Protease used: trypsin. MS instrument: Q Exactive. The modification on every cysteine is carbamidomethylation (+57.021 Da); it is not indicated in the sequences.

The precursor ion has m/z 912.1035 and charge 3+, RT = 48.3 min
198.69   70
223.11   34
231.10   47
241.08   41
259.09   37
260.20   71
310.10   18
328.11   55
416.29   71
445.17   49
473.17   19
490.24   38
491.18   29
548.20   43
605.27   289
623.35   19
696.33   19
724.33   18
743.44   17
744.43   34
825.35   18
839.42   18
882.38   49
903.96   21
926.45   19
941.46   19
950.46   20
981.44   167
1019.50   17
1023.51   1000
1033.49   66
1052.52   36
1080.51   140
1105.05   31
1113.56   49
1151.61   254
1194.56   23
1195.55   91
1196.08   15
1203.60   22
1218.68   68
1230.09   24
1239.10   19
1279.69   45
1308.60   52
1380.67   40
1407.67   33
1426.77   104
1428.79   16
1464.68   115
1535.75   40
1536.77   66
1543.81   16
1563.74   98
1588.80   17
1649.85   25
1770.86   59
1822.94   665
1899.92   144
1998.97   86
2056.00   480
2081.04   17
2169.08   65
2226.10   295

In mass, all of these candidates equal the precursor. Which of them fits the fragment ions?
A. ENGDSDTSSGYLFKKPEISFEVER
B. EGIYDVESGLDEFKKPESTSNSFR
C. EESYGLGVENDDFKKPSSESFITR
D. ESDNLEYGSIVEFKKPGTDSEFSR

C: EESYGLGVENDDFKKPSSESFITR. Matched b and y ions per candidate: 0 for A, 0 for B, 16 for C and 0 for D.

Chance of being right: 99%
Assigned peaks: 231.10 (a2), 241.08 (b2-H2O), 259.09 (b2), 328.11 (b3-H2O), 491.18 (b4-H2O), 548.20 (b5-H2O), 623.35 (y5), 839.42 (y7), 926.45 (y8), 941.46 (y16-H2O++), 950.46 (y16++), 1019.50 (y18-H2O++), 1023.51 (y9), 1105.05 (y20-NH3++), 1113.56 (y20++), 1151.61 (y10), 1279.69 (y11), 1426.77 (y12), 1770.86 (y15), 1899.92 (y16), 1998.97 (y17), 2056.00 (y18), 2169.08 (y19), 2226.10 (y20)